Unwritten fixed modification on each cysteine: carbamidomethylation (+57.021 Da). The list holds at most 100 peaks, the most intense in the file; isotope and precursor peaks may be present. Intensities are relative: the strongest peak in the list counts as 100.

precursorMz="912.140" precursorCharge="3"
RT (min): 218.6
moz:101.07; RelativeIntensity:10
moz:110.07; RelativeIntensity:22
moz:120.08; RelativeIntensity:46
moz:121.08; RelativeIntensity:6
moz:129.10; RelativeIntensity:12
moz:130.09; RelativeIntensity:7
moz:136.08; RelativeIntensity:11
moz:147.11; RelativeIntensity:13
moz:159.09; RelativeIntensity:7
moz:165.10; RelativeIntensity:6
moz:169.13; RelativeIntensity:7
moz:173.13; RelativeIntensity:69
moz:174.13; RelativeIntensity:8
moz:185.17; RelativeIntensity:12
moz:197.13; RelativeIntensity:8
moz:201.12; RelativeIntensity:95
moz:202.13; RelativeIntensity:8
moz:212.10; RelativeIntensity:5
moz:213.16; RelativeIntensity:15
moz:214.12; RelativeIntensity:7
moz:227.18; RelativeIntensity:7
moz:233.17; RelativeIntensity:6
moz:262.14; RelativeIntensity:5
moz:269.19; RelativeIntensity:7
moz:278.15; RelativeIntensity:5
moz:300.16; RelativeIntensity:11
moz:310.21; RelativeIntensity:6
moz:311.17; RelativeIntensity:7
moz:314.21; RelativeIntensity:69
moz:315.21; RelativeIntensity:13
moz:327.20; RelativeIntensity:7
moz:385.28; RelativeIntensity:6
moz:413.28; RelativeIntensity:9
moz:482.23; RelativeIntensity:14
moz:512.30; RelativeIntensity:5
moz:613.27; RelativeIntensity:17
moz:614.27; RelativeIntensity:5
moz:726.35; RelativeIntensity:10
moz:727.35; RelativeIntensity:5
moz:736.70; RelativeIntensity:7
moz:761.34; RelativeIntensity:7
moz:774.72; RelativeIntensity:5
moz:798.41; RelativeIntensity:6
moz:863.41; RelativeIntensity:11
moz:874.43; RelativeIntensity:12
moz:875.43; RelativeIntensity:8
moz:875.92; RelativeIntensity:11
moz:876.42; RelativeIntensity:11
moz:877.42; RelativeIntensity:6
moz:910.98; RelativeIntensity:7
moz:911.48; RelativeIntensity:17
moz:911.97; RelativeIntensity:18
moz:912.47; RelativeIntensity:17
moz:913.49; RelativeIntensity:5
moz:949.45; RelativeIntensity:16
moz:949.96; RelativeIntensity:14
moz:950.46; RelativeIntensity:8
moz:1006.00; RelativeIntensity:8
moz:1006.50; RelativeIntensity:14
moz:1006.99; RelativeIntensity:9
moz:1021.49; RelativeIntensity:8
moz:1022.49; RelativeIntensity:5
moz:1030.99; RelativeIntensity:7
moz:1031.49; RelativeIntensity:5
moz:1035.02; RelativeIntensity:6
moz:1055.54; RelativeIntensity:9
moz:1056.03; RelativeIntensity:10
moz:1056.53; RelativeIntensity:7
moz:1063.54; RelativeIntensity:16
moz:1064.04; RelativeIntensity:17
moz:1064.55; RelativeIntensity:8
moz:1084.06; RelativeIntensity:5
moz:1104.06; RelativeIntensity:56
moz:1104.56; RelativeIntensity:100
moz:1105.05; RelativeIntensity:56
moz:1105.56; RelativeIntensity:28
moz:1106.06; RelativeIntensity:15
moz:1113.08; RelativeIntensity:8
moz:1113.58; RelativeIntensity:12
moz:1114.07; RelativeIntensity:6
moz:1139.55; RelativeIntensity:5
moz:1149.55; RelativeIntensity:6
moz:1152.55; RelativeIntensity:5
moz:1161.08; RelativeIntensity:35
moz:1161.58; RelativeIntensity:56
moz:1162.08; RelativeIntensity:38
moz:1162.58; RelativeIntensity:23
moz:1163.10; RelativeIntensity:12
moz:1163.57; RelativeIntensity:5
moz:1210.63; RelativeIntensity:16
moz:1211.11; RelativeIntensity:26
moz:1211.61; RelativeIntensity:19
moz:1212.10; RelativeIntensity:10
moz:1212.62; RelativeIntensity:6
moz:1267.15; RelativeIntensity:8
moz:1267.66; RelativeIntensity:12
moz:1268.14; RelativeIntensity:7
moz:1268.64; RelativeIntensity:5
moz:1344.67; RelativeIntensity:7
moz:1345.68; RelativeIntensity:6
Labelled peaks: 147.11 -> y1, 262.14 -> y2, 482.23 -> y4, 613.27 -> y5, 726.35 -> y6, 863.41 -> y7, 1139.55 -> y9, 875.92 -> y14^2, 949.45 -> y15^2, 1006.00 -> y16^2, 1055.54 -> y17^2, 1104.06 -> y18^2, 1161.08 -> y19^2, 1210.63 -> y20^2, 1267.15 -> y21^2, 201.12 -> b2, 314.21 -> b3, 129.10 -> y1-H2O, 130.09 -> y1-NH3, 1152.55 -> y19-NH3^2, 173.13 -> a2, 169.13 -> internal PV-CO, 185.17 -> internal LV-CO, 197.13 -> internal PV, 212.10 -> internal NP, 213.16 -> internal LV, 214.12 -> internal VN, 227.18 -> internal LL, 310.21 -> internal PVL, 311.17 -> internal VNP, 327.20 -> internal LVN, 110.07 -> Imm-H, 120.08 -> Imm-F, 136.08 -> Imm-Y, 121.08 -> Imm-F 13C, 174.13 -> a2 13C, 202.13 -> b2 13C, 315.21 -> b3 13C, 614.27 -> y5 13C, 727.35 -> y6 13C, 876.42 -> y14^2 13C, 949.96 -> y15^2 13C, 950.46 -> y15^2 13C2, 1006.50 -> y16^2 13C, 1056.03 -> y17^2 13C, 1056.53 -> y17^2 13C2, 1104.56 -> y18^2 13C, 1105.05 -> y18^2 13C2, 1105.56 -> y18^2 13C3, 1161.58 -> y19^2 13C, 1162.08 -> y19^2 13C2, 1162.58 -> y19^2 13C3, 1267.66 -> y21^2 13C
Possible identities:
#1 SLLVNPVLFPNREDYIHLMGYDK picked at isotope +1 (90%)
Elemental formula: C126H193N31O35S | Calculated mass: 2732.3996 Da | Observed mass: 2733.398 Da (M+1 peak) | Order not fixed by the main ion series: S1-L2, P10-D14, Y15-I16, G20-Y21

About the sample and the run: Source organism: Homo sapiens. Conditions of this sample: material: cells; extract: HLA class I bound peptides (immunoprecipitation); fraction: SCX fraction 3. MS/MS fragmentation: HCD.